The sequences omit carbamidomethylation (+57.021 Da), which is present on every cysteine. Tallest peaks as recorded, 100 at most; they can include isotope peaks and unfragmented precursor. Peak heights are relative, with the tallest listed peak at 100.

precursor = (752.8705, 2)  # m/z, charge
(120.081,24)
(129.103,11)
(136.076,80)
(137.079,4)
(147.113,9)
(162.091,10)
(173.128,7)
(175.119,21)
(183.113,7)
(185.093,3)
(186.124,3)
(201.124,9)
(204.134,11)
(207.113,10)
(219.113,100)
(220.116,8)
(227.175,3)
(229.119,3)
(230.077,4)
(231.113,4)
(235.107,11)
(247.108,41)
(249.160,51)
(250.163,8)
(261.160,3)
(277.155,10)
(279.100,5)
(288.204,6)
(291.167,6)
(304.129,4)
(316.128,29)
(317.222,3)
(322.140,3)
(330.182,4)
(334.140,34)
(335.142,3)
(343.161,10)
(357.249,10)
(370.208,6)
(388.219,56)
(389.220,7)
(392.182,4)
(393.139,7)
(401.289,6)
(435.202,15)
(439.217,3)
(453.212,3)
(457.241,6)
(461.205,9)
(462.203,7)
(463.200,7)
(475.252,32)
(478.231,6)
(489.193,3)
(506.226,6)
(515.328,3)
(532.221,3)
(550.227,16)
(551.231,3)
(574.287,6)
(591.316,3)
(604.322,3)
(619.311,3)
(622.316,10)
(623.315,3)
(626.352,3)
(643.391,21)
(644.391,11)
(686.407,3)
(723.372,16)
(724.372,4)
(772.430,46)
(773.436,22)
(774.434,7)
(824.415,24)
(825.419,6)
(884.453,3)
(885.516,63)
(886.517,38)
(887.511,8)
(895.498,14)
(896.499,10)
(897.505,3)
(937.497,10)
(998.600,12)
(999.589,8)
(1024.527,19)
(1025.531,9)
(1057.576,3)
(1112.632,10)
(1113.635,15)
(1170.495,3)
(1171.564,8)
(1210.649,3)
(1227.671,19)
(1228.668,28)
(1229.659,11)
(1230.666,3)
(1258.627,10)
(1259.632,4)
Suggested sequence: (+26)-GYSFSLTTFSPSGK, highly likely, 85% / another sequence or form, less likely, 15%
Modifications: an acetaldehyde adduct on the N-terminus
Monoisotopic mass: 1503.7246 Da
Share of listed intensity explained: 52%
Bonds covered: 12 of 13
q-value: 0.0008
Protein match: Proteasome subunit alpha type-2 (PSMA2, P25787)
Protein positions: 5-18
Taxon: Homo sapiens
Residues the ladder does not order: G1-Y2
Explained peaks:
120.08,imm(F)
129.10,y1-H2O
136.08,imm(Y)
137.08,imm(Y) isotope
147.11,y1
173.13,internal SL-CO
183.11,internal SL-H2O
185.09,internal SP
186.12,y2-H2O
201.12,internal SL
204.13,y2
207.11,internal SF-CO
219.11,a2
220.12,a2 isotope
235.11,internal SF
247.11,b2
291.17,y3
304.13,internal SFS-H2O
316.13,b3-H2O
322.14,internal SFS
334.14,b3
335.14,b3 isotope
370.21,y4-H2O
388.22,y4
389.22,y4 isotope
457.24,y5-H2O
463.20,b4-H2O
475.25,y5
550.23,b5-H2O
551.23,b5-H2O isotope
622.32,y6
623.32,y6 isotope
723.37,y7
724.37,y7 isotope
824.42,y8
825.42,y8 isotope
937.50,y9
1024.53,y10
1025.53,y10 isotope
1258.63,y12
1259.63,y12 isotope

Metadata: Species: Homo sapiens. The study screens for proteins that interact with the proteasome in human HCT116 cells. Cells with an endogenous PSMD6-EGFP-3xFLAG knock-in and untagged wild-type cells were formaldehyde cross-linked, and proteasome complexes were affinity-purified with anti-FLAG beads for LC-MS/MS, with wild type as the background control. Sample details: strain: HCT116; material: cells; genotype: PSMD6-EGFP-3xFLAG knock-in (homozygous); treatment: formaldehyde cross-linking 0.2%; extract: anti-FLAG pull-down, FLAG peptide elution. enzyme=trypsin. Peptides were fragmented with HCD and the spectra were recorded on Q Exactive.